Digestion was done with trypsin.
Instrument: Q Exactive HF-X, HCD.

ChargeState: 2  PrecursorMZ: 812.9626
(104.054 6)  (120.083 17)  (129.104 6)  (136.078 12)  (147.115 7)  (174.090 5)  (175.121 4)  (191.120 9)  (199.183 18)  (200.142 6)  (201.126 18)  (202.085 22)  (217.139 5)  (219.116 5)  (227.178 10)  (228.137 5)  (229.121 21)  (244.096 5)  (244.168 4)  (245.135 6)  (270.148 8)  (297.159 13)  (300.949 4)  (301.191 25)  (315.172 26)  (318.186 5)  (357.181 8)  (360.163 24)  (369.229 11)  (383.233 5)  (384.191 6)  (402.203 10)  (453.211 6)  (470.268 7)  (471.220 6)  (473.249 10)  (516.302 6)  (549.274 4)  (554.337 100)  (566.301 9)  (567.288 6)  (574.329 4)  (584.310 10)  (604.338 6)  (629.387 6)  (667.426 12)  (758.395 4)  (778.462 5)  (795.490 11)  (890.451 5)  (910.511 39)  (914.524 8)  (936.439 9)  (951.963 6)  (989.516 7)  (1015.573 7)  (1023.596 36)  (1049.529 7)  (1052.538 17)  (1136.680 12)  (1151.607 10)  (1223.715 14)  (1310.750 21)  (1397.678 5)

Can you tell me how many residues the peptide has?
Residues: 16.

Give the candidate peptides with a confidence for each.
NSLSSLLDQIPGVGPK
Certainty: 99%

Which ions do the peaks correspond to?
{"y1-H2O": 129.104, "y1": 147.115, "a2": 174.090, "int(LL-CO)": 199.183, "int(SL)": 201.126, "b2": 202.085, "int(LL)": 227.178, "int(DQ)": 244.096, "y2": 244.168, "b3-H2O": 297.159, "y3": 301.191, "b3": 315.172, "int(LDQ)": 357.181, "y4-NH3": 383.233, "b4-H2O": 384.191, "b4": 402.203, "int(LLDQ)": 470.268, "y6": 554.337, "b6-H2O": 584.310, "y7": 667.426, "y8-NH3": 778.462, "y8": 795.490, "y9": 910.511, "y10": 1023.596, "y11": 1136.680, "b11-NH3": 1151.607, "y12": 1223.715, "y13": 1310.750}
Probably co-isolated: DIMLVGDIYTNLEK, 2+, precursor 812.43. Ions: b2 229.121, b3 360.163, b4 473.249, y5 604.338, y9 1052.538